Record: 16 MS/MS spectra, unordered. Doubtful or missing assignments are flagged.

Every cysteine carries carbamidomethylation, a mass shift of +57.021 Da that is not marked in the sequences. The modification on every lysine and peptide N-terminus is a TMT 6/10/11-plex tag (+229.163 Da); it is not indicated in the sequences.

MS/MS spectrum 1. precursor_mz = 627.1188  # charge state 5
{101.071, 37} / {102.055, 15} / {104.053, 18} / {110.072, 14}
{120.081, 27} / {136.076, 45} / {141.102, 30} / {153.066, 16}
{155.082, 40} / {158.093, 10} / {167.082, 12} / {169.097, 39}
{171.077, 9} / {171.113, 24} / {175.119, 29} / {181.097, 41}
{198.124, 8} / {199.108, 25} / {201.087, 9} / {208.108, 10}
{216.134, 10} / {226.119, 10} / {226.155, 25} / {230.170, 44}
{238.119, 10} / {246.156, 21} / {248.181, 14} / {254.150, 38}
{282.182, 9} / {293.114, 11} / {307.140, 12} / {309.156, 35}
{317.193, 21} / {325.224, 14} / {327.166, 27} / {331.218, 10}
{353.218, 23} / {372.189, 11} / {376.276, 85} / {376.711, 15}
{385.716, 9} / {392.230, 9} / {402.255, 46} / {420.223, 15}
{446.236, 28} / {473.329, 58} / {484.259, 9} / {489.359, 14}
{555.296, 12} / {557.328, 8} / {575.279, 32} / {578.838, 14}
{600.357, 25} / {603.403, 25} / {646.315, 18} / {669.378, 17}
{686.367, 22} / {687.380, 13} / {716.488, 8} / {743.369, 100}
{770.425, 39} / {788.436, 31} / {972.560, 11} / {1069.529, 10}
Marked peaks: no ion series assigned
Call: not identified

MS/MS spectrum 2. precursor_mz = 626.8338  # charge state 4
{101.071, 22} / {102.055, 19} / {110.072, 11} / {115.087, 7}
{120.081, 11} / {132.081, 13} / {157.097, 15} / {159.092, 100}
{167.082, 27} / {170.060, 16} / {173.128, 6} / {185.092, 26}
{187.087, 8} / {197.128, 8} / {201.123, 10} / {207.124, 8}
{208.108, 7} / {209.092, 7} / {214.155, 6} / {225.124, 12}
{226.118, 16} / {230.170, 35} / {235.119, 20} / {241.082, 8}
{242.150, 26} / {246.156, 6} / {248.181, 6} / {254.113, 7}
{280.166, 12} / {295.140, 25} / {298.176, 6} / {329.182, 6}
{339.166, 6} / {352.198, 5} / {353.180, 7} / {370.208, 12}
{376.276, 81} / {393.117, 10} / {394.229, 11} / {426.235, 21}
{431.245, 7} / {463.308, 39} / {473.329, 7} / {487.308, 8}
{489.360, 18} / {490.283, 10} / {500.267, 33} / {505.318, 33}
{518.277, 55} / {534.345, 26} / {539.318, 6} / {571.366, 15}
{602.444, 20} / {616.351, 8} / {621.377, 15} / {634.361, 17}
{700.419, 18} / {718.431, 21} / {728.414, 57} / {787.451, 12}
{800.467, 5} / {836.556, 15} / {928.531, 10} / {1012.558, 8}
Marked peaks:
  376.28 y1 +K
  463.31 y2 +S
  534.35 y3 +A
  621.38 y4 +S
  718.43 y5 +P
  431.25 b2 +SN
  518.28 b3 +S
  728.41 b5 +PL
  700.42 y5-H2O
  787.45 y6-H3PO4
  394.23 y6-H3PO4 2+
  1012.56 y8-H3PO4
  500.27 b3-H2O
  490.28 a3
  280.17 int SPL-H2O
  298.18 int SPL
  329.18 int SIQ
  370.21 int QLQ
  393.12 int PQS[Phospho]
  426.24 int PSIQ
  539.32 int PSIQL
  101.07 Imm-Q
  230.17 intact tag
Call: SNSPLPSIQLQPQS[Phospho]PSASK (confidence 98%)

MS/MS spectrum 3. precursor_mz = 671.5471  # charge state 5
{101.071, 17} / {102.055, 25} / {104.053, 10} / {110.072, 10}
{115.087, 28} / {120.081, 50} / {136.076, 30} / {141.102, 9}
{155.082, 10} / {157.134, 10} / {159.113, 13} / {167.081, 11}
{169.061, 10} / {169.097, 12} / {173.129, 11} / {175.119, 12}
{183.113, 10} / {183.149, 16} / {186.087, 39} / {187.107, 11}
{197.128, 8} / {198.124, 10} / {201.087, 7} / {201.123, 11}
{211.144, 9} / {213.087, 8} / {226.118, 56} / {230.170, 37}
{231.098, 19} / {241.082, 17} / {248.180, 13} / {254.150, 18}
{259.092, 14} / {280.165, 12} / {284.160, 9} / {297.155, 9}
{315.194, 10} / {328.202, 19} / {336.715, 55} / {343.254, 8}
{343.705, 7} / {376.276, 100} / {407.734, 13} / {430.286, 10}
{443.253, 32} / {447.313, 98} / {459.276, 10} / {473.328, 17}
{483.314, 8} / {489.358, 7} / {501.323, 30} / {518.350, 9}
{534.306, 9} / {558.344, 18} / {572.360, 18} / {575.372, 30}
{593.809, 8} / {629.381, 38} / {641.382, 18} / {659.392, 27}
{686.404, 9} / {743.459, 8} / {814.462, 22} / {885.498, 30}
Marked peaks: no ion series assigned
Call: unassigned

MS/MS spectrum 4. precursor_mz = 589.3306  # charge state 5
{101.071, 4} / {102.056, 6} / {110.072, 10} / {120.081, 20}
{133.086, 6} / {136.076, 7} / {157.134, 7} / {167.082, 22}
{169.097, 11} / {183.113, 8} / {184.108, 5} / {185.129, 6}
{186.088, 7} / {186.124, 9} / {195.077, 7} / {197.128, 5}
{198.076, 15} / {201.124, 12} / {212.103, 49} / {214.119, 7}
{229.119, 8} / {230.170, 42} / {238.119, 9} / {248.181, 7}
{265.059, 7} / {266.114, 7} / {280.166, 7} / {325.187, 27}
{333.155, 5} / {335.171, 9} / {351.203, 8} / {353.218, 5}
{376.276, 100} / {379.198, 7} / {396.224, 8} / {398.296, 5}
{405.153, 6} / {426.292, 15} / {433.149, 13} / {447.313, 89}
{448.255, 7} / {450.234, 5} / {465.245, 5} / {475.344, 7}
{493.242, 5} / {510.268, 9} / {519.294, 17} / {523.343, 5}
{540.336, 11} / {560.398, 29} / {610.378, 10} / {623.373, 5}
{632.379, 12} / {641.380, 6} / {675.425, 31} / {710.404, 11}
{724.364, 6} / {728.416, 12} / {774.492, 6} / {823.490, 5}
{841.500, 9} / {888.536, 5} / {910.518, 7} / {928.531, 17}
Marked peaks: no ion series assigned
Call: no peptide assigned

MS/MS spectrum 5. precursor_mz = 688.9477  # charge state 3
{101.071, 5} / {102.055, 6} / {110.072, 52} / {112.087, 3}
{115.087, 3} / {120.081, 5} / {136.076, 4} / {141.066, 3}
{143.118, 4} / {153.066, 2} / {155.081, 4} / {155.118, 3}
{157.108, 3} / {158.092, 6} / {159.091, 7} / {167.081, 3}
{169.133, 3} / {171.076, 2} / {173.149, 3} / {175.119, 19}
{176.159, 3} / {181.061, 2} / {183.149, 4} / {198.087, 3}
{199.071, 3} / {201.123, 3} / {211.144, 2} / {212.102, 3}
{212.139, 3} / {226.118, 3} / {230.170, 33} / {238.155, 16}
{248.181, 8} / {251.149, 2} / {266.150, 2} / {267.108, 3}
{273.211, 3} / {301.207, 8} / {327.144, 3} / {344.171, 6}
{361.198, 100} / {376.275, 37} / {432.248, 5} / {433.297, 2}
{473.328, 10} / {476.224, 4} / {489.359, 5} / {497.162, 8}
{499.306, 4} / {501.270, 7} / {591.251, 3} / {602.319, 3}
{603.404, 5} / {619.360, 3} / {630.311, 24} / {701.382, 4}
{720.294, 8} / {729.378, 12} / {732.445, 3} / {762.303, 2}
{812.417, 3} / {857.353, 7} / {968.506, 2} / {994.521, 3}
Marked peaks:
  175.12 y1 +R
  361.20 y2 +W
  476.22 y3 +D
  591.25 y4 +D
  720.29 y5 +E
  857.35 y6 +H
  301.21 b1 +A
  432.25 b2 +M
  157.11 y1-H2O
  158.09 y1-NH3
  344.17 y2-NH3
  501.27 b3-H3PO4
  630.31 b4-H3PO4
  729.38 b5-H3PO4
  273.21 a1
  201.12 int VT
  251.15 int LH
  267.11 int HE
  497.16 int S[Phospho]EVT
  102.06 Imm-E
  110.07 Imm-H
  112.09 Imm-R-NH3
  159.09 Imm-W
  230.17 intact tag
Call: AMS[Phospho]EVTS[Phospho]LHEDDWR (confidence 75%); else AMS[Phospho]EVT[Phospho]SLHEDDWR (confidence 25%)
The peaks do not settle the modification site.

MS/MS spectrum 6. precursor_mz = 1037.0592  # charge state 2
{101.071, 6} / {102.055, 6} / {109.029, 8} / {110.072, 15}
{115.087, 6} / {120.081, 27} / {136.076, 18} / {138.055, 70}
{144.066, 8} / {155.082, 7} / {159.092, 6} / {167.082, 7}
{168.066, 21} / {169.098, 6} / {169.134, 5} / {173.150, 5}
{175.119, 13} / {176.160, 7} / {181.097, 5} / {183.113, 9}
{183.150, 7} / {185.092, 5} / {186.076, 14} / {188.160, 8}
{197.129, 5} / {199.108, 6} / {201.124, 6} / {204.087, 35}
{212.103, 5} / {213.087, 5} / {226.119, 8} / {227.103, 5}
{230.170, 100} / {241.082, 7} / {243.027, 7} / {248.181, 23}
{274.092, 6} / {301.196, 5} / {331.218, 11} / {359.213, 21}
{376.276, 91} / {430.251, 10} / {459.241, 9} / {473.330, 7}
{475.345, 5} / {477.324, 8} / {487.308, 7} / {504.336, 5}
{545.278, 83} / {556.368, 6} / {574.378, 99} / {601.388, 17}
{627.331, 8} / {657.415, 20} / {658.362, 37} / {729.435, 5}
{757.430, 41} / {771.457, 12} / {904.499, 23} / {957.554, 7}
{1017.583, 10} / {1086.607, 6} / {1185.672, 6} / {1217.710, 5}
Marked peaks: no ion series assigned
Call: no peptide assigned

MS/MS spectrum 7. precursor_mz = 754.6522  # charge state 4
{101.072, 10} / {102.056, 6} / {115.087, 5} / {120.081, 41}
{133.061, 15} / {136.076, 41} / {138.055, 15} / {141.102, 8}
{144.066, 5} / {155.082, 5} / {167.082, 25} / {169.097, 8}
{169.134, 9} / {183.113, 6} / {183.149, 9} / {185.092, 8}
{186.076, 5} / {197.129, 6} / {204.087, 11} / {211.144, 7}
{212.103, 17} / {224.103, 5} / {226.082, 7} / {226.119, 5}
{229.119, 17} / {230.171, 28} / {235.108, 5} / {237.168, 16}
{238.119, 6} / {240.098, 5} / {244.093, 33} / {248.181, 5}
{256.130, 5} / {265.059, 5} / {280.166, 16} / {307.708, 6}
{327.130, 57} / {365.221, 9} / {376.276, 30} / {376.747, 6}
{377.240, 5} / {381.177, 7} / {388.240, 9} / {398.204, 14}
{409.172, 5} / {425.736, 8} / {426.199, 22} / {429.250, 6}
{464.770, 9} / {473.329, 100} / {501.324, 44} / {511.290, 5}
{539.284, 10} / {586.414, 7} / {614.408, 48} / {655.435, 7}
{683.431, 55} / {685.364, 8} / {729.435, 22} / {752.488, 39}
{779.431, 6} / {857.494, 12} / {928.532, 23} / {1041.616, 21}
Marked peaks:
  376.28 y1 +K
  473.33 y2 +P
  237.17 y2 2+
  586.41 y3 +L
  425.74 y5 2+ +PS[Phospho]
  388.24 b2 +AS
  501.32 b3 +L
  614.41 b4 +L
  729.44 b5 +D
  857.49 b6 +Q
  928.53 b7 +A
  1041.62 b8 +L
  655.44 y4-H3PO4
  752.49 y5-H3PO4
  376.75 y5-H3PO4 2+
  183.15 int LP-CO
  211.14 int LP
  212.10 int PN
  229.12 int LD
  235.11 int FS
  244.09 int DQ
  265.06 int PS[Phospho]
  327.13 int PND
  426.20 int PNDV
  539.28 int PNDVL
  101.07 Imm-Q
  120.08 Imm-F
  136.08 Imm-Y
  230.17 intact tag
Call: ASLLDQALPNDVLFSSTYPS[Phospho]LPK via the M+1 peak (confidence 95%)

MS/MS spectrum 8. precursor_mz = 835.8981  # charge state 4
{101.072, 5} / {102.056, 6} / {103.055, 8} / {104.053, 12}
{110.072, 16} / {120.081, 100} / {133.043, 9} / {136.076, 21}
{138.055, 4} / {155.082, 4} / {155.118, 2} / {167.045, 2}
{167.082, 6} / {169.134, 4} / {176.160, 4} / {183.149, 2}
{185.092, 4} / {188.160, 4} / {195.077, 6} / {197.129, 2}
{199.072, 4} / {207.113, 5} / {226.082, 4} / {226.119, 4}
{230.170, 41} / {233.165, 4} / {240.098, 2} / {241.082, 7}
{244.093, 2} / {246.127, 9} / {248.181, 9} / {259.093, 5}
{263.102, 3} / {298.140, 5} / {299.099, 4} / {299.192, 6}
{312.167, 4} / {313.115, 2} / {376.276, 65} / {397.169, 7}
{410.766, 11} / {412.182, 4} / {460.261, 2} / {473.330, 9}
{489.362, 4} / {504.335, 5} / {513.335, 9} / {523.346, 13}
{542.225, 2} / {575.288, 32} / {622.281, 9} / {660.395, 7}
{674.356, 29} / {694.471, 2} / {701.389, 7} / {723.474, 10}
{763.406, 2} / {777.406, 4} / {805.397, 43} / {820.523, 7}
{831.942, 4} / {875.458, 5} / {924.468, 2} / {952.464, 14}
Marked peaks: no ion series assigned
Call: unidentified

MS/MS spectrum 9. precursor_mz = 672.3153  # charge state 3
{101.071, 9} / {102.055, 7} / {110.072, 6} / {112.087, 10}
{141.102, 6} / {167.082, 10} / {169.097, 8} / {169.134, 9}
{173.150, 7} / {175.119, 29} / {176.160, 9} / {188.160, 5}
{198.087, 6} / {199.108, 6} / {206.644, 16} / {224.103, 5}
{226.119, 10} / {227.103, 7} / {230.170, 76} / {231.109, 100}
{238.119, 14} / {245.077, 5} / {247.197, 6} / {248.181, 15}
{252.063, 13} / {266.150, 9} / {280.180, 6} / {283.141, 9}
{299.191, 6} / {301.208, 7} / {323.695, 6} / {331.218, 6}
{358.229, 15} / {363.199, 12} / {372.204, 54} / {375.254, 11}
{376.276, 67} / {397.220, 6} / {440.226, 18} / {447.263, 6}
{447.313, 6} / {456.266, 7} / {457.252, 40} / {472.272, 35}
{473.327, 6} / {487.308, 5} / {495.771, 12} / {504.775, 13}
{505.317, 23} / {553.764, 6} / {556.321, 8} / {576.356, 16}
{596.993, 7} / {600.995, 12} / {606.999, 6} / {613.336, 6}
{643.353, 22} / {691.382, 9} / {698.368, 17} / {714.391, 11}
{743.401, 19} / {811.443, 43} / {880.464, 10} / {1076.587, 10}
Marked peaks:
  175.12 y1 +R
  457.25 y4 +PGQ
  556.32 y5 +V
  643.35 y6 +S
  714.39 y7 +A
  811.44 y8 +P
  440.23 y4-NH3
  397.22 y8-H2O 2+
  880.46 y9-H3PO4
  1076.59 y11-H3PO4
  743.40 b5-H3PO4
  372.20 b5-H3PO4 2+
  553.76 b8-H3PO4 2+
  283.14 int PGQ
  101.07 Imm-Q
  112.09 Imm-R-NH3
  230.17 intact tag
Call: RNSSS[Phospho]PVS[Phospho]PASVPGQR (confidence 90%); else RNSS[Phospho]SPVS[Phospho]PASVPGQR (confidence 5%)
The peaks do not settle the modification site.

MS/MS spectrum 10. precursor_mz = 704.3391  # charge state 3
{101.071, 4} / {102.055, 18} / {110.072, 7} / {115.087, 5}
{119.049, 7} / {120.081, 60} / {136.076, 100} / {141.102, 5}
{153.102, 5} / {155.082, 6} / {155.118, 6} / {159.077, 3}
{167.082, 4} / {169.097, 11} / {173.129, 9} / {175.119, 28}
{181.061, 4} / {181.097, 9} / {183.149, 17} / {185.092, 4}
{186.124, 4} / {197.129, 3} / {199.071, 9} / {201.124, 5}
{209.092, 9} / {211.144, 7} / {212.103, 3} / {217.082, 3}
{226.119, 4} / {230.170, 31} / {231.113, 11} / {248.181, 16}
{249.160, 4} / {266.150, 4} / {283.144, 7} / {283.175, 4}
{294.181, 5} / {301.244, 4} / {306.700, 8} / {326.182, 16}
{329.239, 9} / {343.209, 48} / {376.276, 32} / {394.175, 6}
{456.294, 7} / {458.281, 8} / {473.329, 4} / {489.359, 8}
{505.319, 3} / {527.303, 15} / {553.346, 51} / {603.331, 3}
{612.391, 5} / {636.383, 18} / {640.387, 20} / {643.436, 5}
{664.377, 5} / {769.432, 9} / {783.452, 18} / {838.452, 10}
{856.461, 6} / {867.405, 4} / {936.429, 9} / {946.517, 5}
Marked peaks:
  175.12 y1 +R
  343.21 y3 +PA
  456.29 y4 +I
  553.35 y5 +P
  329.24 b1 +V
  458.28 b2 +E
  867.41 b5 +S[Phospho]LE
  326.18 y3-NH3
  636.38 y6-H3PO4
  783.45 y7-H3PO4
  946.52 y8-H3PO4
  527.30 b3-H3PO4
  640.39 b4-H3PO4
  769.43 b5-H3PO4
  856.46 b6-H3PO4
  936.43 b6-H2O
  301.24 a1
  141.10 int PA-CO
  169.10 int PA
  173.13 int SL-CO
  183.15 int PI-CO
  199.07 int ES-H2O
  201.12 int SL
  211.14 int PI
  217.08 int ES
  102.06 Imm-E
  120.08 Imm-F
  136.08 Imm-Y
  230.17 intact tag
Call: VES[Phospho]LESLYFT[Phospho]PIPAR (confidence 99%)

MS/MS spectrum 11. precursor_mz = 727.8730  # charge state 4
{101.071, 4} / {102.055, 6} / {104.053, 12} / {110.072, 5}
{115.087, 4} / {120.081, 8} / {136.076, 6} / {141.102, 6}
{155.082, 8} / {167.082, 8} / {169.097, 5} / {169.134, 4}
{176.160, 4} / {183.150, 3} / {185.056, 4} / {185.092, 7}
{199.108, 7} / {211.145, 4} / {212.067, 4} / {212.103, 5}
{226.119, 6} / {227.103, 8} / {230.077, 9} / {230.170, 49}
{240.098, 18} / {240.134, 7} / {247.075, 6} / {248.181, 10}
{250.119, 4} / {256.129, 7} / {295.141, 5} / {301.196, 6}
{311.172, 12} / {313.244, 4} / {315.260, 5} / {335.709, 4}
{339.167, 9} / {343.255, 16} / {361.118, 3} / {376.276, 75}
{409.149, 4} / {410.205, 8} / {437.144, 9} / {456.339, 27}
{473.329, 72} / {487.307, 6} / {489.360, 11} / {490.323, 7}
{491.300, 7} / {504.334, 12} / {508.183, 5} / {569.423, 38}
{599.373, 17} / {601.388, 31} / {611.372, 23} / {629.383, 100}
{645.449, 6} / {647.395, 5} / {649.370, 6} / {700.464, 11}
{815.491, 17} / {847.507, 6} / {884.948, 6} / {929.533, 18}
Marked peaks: no ion series assigned
Call: not identified

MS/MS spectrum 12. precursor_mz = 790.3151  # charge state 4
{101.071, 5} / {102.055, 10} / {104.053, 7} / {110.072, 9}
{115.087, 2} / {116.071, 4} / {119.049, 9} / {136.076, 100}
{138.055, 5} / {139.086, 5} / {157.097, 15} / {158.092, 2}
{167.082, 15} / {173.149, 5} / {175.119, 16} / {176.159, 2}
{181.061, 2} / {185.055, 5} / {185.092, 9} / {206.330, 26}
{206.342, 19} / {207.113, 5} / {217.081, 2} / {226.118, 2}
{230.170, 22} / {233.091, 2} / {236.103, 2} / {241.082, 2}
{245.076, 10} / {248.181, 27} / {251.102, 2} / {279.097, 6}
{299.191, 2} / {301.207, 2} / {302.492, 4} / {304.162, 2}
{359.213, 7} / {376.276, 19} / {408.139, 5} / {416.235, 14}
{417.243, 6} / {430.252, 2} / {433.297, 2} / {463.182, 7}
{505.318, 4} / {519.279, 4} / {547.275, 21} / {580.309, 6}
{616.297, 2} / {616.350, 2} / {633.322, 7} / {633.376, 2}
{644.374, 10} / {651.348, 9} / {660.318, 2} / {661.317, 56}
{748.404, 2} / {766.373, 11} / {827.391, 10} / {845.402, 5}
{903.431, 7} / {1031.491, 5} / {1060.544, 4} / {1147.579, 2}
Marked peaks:
  175.12 y1 +R
  304.16 y2 +E
  417.24 y3 +L
  580.31 y4 +Y
  651.35 y5 +A
  766.37 y6 +D
  903.43 y7 +H
  1031.49 y8 +Q
  359.21 b1 +E
  416.24 b2 +G
  547.28 b3 +M
  661.32 b4 +N
  845.40 b6 +PS
  158.09 y1-NH3
  827.39 b6-H2O
  519.28 a3
  633.32 a4
  157.10 int PS-CO
  167.08 int PS-H2O
  185.09 int PS
  217.08 int DE-CO
  233.09 int SY-H2O
  245.08 int DE
  251.10 int SY
  279.10 int YD
  408.14 int YDE
  463.18 int PSYD
  101.07 Imm-Q
  102.06 Imm-E
  104.05 Imm-M
  110.07 Imm-H
  136.08 Imm-Y
  230.17 intact tag
Call: EGMNPSYDEYADS[Phospho]DEDQHDAYLER (confidence 65%); else EGMNPS[Phospho]YDEYADSDEDQHDAYLER (confidence 10%); else EGMNPSYDEY[Phospho]ADSDEDQHDAYLER (confidence 10%); else EGMNPSY[Phospho]DEYADSDEDQHDAYLER (confidence 10%)
The peaks do not settle the modification site.

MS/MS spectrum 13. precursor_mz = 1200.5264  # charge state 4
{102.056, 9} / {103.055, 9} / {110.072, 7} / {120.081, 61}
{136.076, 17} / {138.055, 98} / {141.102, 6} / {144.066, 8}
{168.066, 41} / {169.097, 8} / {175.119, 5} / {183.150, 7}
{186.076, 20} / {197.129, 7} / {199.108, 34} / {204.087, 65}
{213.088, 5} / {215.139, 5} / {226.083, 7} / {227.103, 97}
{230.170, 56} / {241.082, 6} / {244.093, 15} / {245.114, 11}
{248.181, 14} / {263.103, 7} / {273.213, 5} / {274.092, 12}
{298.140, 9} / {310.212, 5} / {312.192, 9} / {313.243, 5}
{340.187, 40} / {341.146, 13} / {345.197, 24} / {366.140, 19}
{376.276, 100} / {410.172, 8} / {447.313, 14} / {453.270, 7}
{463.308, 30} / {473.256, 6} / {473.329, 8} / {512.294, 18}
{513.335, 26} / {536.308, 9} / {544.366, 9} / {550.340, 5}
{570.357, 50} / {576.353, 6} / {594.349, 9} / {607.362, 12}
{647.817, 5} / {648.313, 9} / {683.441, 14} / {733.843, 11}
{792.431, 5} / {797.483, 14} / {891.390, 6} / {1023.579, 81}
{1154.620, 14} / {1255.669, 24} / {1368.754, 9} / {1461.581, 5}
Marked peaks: no ion series assigned
Call: unassigned

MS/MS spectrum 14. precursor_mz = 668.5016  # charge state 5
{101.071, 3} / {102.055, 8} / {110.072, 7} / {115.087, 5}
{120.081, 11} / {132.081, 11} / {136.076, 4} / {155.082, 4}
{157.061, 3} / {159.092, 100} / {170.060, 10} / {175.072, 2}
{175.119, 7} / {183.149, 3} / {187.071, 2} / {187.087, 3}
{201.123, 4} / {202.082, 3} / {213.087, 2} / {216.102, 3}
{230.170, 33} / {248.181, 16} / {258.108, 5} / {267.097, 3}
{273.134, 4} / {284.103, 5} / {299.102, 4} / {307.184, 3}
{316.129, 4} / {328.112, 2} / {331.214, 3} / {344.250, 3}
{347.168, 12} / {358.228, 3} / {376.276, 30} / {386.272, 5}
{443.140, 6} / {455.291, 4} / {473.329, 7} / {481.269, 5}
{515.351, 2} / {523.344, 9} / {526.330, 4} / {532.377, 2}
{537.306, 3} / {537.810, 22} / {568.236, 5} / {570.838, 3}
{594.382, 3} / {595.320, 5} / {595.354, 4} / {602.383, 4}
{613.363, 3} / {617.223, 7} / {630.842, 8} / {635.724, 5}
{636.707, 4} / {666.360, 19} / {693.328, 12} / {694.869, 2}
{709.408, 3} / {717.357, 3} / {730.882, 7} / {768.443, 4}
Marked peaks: no ion series assigned
Call: unknown

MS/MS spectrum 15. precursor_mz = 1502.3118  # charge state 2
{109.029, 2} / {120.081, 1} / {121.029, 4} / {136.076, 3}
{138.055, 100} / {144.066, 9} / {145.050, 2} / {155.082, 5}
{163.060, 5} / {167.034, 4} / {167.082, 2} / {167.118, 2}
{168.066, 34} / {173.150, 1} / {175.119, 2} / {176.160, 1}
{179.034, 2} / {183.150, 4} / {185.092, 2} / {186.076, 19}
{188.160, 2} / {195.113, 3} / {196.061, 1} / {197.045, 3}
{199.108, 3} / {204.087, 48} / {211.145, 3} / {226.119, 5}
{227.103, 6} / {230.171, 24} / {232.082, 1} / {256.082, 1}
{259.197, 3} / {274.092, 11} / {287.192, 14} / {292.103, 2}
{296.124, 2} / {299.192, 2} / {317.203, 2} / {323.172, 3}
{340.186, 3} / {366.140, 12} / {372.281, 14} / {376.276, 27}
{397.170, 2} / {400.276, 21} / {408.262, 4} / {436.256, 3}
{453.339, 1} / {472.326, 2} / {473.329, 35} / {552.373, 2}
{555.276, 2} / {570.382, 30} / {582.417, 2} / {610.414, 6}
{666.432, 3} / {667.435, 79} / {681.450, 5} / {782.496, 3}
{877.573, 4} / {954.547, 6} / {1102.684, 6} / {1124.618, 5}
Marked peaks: no ion series assigned
Call: not identified

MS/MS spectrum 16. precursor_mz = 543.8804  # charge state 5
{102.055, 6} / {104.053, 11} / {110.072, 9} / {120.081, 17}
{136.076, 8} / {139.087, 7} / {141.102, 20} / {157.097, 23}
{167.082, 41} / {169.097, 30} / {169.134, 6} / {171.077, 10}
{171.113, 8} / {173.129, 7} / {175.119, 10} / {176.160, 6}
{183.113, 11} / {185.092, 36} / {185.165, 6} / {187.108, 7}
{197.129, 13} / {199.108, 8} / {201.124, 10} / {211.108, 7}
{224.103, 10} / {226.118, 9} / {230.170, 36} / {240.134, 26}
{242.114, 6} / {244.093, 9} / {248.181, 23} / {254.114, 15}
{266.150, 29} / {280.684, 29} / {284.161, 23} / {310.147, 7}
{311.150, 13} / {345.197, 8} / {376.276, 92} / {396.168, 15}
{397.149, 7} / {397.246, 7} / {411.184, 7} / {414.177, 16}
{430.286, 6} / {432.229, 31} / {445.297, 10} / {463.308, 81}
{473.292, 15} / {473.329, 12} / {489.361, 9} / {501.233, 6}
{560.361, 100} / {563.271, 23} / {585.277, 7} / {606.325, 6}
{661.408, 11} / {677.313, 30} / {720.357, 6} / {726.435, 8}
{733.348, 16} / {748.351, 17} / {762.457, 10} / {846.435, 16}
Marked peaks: no ion series assigned
Call: none found

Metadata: The analysed material came from Homo sapiens. Cells digested with trypsin, TMT-labelled, phosphopeptide-enriched and fractionated; LC-MS/MS on a Q Exactive. Acquired on Q Exactive.